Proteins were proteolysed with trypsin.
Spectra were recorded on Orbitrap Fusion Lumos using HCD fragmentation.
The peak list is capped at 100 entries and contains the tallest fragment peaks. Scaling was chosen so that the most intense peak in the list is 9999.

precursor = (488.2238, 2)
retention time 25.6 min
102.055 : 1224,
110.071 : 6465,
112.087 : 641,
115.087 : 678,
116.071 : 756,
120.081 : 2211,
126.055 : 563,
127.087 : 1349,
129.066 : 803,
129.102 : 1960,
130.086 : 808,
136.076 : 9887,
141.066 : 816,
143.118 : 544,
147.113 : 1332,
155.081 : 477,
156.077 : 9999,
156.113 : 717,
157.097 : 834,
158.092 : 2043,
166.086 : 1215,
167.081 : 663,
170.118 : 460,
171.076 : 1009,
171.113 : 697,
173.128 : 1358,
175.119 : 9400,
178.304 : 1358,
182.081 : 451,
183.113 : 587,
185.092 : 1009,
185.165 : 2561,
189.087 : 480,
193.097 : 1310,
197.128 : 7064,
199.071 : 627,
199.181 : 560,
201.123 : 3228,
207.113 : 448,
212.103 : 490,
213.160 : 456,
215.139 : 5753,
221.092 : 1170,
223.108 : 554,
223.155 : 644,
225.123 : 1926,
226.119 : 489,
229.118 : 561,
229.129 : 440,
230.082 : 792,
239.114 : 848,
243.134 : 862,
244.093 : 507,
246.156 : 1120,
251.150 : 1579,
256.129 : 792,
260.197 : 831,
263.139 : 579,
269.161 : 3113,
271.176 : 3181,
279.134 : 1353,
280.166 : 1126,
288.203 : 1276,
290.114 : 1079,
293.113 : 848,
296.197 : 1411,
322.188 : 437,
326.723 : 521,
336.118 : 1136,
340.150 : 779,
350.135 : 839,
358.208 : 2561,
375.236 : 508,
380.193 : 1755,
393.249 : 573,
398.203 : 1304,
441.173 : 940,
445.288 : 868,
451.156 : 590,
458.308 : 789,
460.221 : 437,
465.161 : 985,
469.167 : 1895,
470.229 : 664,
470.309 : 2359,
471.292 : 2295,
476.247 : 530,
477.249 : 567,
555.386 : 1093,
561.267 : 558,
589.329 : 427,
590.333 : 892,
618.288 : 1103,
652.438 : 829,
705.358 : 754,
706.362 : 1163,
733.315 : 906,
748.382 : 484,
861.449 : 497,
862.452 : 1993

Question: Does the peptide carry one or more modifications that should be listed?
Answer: No reportable modification.

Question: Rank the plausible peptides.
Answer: ELDGYELH
ID confidence: high
Not ruled out: none close

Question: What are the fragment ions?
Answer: 102.055 a1+; 110.071 immonium H; 136.076 immonium Y; 156.077 y1+; 215.139 a2+; 225.123 b2-H2O+; 243.134 b2+; 251.150 y2-H2O+; 269.161 y2+; 336.118 internal-DGY; 340.150 b3-H2O+; 350.135 internal-GYE; 380.193 y3-H2O+; 398.203 y3+; 465.161 internal-DGYE; 561.267 y4+; 618.288 y5+; 733.315 y6+

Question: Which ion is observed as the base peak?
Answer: The ion at m/z 156.077 is y1+, corresponding to the last residue (H), charge 1+.

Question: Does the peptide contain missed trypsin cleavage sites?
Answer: Count: 0.

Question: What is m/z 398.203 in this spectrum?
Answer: m/z 398.203 corresponds to y3+, i.e. the last 3 residues (ELH), charge 1+.